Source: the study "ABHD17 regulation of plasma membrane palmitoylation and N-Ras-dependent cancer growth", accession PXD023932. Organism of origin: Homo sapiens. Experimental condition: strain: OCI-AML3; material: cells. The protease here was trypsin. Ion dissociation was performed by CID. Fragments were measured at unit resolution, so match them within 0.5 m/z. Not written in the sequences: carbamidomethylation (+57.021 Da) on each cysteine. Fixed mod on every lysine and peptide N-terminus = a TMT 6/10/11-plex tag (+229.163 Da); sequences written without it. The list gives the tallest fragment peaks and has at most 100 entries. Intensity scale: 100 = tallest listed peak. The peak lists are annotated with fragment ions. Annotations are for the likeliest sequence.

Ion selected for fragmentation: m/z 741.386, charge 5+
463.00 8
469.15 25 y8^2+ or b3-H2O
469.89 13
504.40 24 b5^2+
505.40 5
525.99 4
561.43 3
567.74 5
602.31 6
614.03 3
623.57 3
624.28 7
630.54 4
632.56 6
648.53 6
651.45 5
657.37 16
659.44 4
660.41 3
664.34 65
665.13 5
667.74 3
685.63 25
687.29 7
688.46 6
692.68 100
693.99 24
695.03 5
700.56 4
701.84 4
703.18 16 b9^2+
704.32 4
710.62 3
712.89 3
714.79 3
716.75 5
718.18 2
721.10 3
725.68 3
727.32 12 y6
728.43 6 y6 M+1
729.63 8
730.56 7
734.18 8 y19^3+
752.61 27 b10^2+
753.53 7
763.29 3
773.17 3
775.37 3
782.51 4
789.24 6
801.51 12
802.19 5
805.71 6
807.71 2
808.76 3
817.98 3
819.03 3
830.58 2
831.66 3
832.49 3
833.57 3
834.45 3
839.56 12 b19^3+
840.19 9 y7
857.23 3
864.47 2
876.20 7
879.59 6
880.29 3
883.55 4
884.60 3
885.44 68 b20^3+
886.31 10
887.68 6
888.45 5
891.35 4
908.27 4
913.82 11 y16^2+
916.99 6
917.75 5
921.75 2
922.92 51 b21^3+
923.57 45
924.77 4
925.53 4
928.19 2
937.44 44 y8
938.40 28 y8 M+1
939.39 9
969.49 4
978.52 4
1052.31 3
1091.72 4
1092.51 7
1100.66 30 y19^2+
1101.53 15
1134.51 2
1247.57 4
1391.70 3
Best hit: LGSYKPVNSVPFEDGHTDNHLPLLENNTH - 99%
Molecular formula: C159[13C]8H254N42[15N]2O51
Monoisotopic mass: 3701.8844 Da
Matched intensity: 37%
Bond coverage: 9 of 28
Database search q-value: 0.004
Protein: Endoplasmic reticulum-Golgi intermediate compartment protein 2 (ERGIC2, Q96RQ1)
Neutral mass: 3701.894 Da